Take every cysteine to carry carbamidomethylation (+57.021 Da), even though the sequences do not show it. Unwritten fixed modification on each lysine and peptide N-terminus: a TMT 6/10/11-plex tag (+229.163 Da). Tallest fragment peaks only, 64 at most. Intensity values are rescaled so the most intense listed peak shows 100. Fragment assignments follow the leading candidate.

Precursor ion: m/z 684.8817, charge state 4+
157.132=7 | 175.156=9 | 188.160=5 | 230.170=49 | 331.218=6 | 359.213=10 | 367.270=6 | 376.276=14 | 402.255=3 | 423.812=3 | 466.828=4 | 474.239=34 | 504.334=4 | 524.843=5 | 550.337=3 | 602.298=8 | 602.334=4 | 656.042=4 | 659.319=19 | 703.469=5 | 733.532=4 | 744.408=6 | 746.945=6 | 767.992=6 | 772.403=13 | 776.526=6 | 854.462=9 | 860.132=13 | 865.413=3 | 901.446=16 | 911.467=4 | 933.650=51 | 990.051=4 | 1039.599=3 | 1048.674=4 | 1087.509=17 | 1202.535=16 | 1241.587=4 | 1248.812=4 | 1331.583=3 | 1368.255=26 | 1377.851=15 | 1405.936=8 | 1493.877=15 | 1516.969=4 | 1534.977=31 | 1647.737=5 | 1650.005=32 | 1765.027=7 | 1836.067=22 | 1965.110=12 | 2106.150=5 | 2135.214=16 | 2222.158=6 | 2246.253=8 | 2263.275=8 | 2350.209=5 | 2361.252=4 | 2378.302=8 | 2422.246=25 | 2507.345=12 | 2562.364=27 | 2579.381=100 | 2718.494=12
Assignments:
y1	376.28
y2	733.53
y2^2+	367.27
y3^2+	423.81
y4	933.65
y5	1048.67
y5^2+	524.84
y6	1405.94
y6^2+	703.47
y7	1534.98
y7^2+	767.99
y8	1650.01
y9	1765.03
y10	1836.07
y11	1965.11
y12^2+	1039.60
y13	2135.21
y14	2263.28
y15	2378.30
b1	359.21
b2	474.24
b3	602.30
b4	659.32
b5	772.40
b6	901.45
b8	1087.51
b9	1202.54
b10	1331.58
b15	2361.25
y7-18	1516.97
y14-17	2246.25
a1	331.22
a5	744.41
int. DEK	602.33
intact tag	230.17
Call: EDQGLEADDEKDSLKK (99%)
Mods: only the fixed ones
Formula: C106[13C]16H202N24[15N]4O41
Bond coverage: 15 of 15
Protein match: Isoform 3 of Rab GTPase-activating protein 1-like (Rabgap1l, A6H6A9-3)
Taxon: Mus musculus
Observed mass: 2735.498 Da
Residues whose order the peaks leave open: none

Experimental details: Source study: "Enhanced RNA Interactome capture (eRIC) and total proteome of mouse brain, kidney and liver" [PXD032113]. Species of origin: Mus musculus. Recorded for this sample: strain: C57BL/6J; genotype: wild type. Digestion enzyme: trypsin. For these measurements the instrument was Orbitrap Fusion Lumos.